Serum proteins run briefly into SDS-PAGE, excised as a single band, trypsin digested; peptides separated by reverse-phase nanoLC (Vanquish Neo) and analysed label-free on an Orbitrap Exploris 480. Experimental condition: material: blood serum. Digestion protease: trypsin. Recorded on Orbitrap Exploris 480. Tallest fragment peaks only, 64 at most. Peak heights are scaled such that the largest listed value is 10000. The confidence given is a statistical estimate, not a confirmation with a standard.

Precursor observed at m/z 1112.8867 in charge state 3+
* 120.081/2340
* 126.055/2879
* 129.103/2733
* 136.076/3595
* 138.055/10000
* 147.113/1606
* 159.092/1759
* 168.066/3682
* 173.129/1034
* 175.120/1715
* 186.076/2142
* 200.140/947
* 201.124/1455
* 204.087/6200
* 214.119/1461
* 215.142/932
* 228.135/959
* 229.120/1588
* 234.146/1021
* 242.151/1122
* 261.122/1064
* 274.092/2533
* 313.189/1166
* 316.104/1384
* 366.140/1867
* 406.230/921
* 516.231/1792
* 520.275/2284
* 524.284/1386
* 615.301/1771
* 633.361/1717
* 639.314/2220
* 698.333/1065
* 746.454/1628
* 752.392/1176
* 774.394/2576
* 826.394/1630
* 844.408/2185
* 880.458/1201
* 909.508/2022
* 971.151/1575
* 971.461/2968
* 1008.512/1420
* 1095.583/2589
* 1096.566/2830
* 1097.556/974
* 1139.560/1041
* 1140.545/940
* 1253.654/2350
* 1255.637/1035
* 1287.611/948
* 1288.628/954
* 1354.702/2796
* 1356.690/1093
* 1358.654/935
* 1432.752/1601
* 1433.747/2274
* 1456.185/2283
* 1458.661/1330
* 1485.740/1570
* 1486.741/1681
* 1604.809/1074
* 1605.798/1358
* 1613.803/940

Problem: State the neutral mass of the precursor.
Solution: By the relation M = (m/z − 1.00728) × 3, M is 3335.638 Da.

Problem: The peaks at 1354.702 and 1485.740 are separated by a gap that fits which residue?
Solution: Gap 131.038: methionine (M), residue mass 131.040.

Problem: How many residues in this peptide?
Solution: It contains 30 residues.

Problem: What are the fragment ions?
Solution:
y1: 147.113
y2: 234.146
y4: 406.230
y5: 520.275
y6: 633.361
y8: 909.508
y9: 1095.583
y11: 1253.654
y12: 1354.702
y13: 1485.740
y14: 1613.803
b2: 229.120
b5: 516.231
b6: 615.301
b8: 844.408
b11: 1140.545
y1-H2O: 129.103
b7-H2O: 698.333
b8-H2O: 826.394
a2: 201.124
internal PAQNI: 524.284
internal PAQNID: 639.314
imm(Y): 136.076
imm(W): 159.092
y13 M+1: 1486.741

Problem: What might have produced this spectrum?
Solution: VEATDVTQPAQNIDIQQMTGTWYLLNTASK
ID confidence: 0.99

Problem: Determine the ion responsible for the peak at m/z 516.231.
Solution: The signal at m/z 516.231 corresponds to b5, namely the first 5 residues (VEATD), charge 1+.

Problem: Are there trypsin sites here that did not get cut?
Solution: None.

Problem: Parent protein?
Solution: Complement component C8 gamma chain (CO8G, E6ZIH6), residues 31 to 60.

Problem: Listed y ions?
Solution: y1, y2, y4, y5, y6, y8, y9, y11, y12, y13 and y14.